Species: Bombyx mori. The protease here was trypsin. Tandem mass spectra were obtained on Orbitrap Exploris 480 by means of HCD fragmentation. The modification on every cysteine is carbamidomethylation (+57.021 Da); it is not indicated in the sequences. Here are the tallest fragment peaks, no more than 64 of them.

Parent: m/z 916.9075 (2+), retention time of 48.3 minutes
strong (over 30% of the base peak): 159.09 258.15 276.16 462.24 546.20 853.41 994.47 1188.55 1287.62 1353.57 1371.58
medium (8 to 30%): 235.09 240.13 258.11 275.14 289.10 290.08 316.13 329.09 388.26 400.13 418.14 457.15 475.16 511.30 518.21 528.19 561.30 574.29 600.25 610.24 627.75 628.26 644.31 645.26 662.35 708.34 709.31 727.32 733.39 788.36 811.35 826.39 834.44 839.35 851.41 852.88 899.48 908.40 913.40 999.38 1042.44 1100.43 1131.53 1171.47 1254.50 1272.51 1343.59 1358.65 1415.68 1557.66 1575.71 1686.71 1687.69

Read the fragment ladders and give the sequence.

For the precursor at m/z 916.9075 in charge state 2+, the neutral mass is 1831.800 Da.

y ladder (C-terminus first), start = water + proton (19.018):
y2 276.16: +257.14 = perhaps E + K, or R + T (order unknown)
y3 462.24: +186.08 = W
y4 561.30: +99.06 = V
y5 662.35: +101.05 = T
y6 733.39: +71.04 = A
y7 834.44: +101.05 = T
y8 994.47: +160.03 = C(+57.02)
y9 1131.53: +137.06 = H
y10 1188.55: +57.02 = G
y11 1287.62: +99.07 = V
y12 1358.65: +71.03 = A
y13 1415.68: +57.03 = G
y14 1575.71: +160.03 = C(+57.02)
Final y -> MH+: 257.10 = perhaps A + W, or C(+57.02) + P, or E + Q (order unknown)

b series, N-terminal residue first, counted from a proton (1.007):
b? 258.11: +257.10 = perhaps A + W, or C(+57.02) + P, or E + Q (order unknown)
b? 418.14: +160.03 = C(+57.02)
b? 475.16: +57.02 = G
b? 546.20: +71.04 = A
b? 645.26: +99.06 = V
b? 839.35: +194.09 = perhaps G + H, or P + P (order unknown)
b? 999.38: +160.03 = C(+57.02)
b? 1100.43: +101.05 = T
b? 1171.47: +71.04 = A
b? 1272.51: +101.04 = T
b? 1371.58: +99.07 = V
b? 1557.66: +186.08 = W
b? 1686.71: +129.05 = E
From the last b ion to the whole peptide (MH+ - H2O): 128.09 = K

These singly charged ions give only part of the sequence: [257.10 Da]CGAVGHCTATVWEK.

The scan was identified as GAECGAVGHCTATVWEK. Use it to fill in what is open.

The gap of 257.10 is GAE, calculated 257.101.
Peptide mass: 1831.798 Da (calculated).

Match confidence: 99%
Ions assigned: y2 276.16, y3 462.24, y4 561.30, y5 662.35, y6 733.39, y7 834.44, y8 994.47, y9 1131.53, y10 1188.55, y11 1287.62, y11^2 644.31, y12 1358.65, y13 1415.68, y13^2 708.34, y14 1575.71, y14^2 788.36, y15^2 852.88, b3 258.11, b4 418.14, b5 475.16, b6 546.20, b7 645.26, b9 839.35, b10 999.38, b11 1100.43, b12 1171.47, b13 1272.51, b14 1371.58, b15 1557.66, b16 1686.71, y2-H2O 258.15, b4-H2O 400.13, b5-H2O 457.15, b6-H2O 528.19, b13-H2O 1254.50, b13-H2O^2 627.75, b14-H2O 1353.57, a6 518.21, a9 811.35, a14 1343.59, precursor-NH3^2 908.40, internal CGA 289.10, internal EC 290.08, internal WE 316.13, imm(W) 159.09, b13-H2O^2 M+1 628.26